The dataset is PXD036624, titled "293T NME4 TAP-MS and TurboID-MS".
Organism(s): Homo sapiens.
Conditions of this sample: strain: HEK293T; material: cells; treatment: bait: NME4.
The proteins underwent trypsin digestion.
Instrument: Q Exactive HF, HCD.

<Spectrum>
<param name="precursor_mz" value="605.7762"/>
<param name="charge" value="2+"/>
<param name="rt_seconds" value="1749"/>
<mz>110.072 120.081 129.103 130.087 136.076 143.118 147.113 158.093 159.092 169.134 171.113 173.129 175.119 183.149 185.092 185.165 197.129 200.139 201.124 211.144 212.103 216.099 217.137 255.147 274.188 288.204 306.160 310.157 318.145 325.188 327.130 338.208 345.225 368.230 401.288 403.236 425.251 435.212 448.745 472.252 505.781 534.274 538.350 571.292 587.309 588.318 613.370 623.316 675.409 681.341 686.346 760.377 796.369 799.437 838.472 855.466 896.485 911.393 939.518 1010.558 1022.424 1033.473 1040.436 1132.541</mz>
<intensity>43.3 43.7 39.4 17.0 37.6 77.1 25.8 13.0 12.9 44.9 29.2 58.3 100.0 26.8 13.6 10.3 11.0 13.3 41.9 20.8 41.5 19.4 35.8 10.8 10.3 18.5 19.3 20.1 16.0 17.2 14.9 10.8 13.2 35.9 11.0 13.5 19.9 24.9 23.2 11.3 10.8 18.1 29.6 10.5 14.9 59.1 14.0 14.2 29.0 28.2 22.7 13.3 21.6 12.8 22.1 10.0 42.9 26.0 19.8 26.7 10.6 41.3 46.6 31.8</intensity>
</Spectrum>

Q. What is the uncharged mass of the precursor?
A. 1209.538 Da, calculated as (m/z − 1.00728) × 2.

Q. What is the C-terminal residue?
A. Arginine, i.e. R.

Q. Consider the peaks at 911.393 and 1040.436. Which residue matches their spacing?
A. The spacing of 129.043 matches glutamate (E), whose residue mass is 129.043.

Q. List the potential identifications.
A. AVEDDFVEMR (confidence 99%)

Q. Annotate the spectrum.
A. immonium F 120.081, a2 143.118, y1-NH3 158.093, b2 171.113, y1 175.119, y2 306.160, y4 534.274, y5 681.341, y6 796.369, y7 911.393, y8-H2O 1022.424, y8 1040.436
Another precursor seems to contribute: IMDPNIVGSEHYDVAR (3+, m/z 605.96): y3 345.225, y5 623.316, y6 760.377, y9 1033.473, y10 1132.541